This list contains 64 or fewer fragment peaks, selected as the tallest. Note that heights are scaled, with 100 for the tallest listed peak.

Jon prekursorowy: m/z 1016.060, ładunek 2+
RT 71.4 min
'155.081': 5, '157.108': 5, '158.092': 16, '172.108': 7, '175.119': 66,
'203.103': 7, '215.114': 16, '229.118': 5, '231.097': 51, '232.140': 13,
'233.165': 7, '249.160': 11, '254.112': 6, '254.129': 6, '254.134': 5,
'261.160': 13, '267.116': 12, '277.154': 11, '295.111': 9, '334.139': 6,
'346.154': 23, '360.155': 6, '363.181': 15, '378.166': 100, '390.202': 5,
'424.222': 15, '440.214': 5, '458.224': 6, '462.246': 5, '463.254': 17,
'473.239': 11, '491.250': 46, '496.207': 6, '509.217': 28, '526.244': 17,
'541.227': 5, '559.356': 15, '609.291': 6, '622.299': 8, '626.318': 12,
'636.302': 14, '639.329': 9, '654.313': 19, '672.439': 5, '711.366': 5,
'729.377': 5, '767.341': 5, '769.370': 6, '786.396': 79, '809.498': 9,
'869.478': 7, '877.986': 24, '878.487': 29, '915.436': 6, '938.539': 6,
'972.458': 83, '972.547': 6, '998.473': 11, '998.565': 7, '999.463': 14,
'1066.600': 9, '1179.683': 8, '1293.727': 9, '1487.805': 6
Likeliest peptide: YIPGIGHNLQEHSVVLVR [0.99]
Monoisotopic mass: 2030.1061 Da; Matched intensity: 22%; Bonds covered: 9 of 17; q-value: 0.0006; From protein: Small ribosomal subunit protein uS12 (rpsL, P0A0G7); Species: Staphylococcus aureus; Order not fixed by the main ion series: Y1-I2, P3-I5, G6-H7, S13-V17
Marked peaks: 157.108 is y1-H2O | 158.092 is y1-NH3 | 175.119 is y1 | 249.160 is a2 | 277.154 is b2 | 672.439 is y6 | 809.498 is y7 | 869.478 is y16-NH3^2+ | 877.986 is y16^2+ | 878.487 is y16^2+ iso1 | 938.539 is y8 | 1066.600 is y9 | 1179.683 is y10 | 1293.727 is y11 | 1487.805 is y13

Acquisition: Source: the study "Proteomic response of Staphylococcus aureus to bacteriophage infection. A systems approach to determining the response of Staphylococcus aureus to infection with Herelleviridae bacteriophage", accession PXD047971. The sample analysed here came from Staphylococcus aureus. Experimental condition: strain: SA191REV (sequence type 239); material: cells; medium: LB. The digesting enzyme was trypsin. The peptides were measured on Q Exactive HF.